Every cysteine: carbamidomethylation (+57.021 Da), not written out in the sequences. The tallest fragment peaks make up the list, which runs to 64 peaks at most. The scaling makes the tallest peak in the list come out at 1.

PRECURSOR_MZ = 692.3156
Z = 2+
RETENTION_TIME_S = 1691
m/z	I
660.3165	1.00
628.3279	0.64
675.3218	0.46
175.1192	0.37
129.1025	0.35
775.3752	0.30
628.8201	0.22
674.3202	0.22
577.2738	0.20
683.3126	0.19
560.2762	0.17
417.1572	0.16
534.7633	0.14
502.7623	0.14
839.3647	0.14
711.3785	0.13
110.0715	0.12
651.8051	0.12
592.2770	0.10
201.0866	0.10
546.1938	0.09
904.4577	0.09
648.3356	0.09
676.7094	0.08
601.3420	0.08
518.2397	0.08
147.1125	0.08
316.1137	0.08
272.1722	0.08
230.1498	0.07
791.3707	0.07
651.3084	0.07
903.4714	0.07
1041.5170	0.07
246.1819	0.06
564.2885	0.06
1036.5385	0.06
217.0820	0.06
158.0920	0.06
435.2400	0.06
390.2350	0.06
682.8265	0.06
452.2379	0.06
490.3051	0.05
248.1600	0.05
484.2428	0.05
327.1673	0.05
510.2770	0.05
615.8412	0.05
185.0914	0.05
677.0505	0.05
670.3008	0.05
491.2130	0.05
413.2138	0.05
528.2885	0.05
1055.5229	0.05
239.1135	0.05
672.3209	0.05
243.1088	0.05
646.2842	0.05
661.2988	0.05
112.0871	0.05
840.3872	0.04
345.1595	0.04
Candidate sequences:
#1 AEDTKM(+15.99)QEIM(+15.99)R [secure]
Modified residues: oxidation on M6 and oxidation on M10
Formula: C54H94N16O22S2
Share of listed intensity explained: 50%
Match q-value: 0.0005
Protein: Inositol 1,4,5-trisphosphate-gated calcium channel ITPR1 (ITPR1, Q14643)
Location: 1235-1245
Annotation:
m/z 660.3165: precursor-CH4SO^2
m/z 675.3218: y5-NH3
m/z 175.1192: y1
m/z 775.3752: y6-CH4SO
m/z 674.3202: y5-H2O
m/z 683.3126: precursor-H2O^2
m/z 560.2762: y9-CH4SO^2
m/z 417.1572: b4
m/z 534.7633: y8^2
m/z 502.7623: y8-CH4SO^2
m/z 839.3647: y6
m/z 592.2770: y9^2
m/z 201.0866: b2
m/z 316.1137: b3
m/z 903.4714: y7-CH4SO
m/z 564.2885: y4
m/z 158.0920: y1-NH3
m/z 435.2400: y3
m/z 452.2379: y7-CH4SO^2
m/z 484.2428: y7^2
m/z 112.0871: R-NH3 immonium

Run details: Sample origin: Homo sapiens. The digestion used trypsin. Precursors were fragmented using HCD; instrument: Q Exactive HF.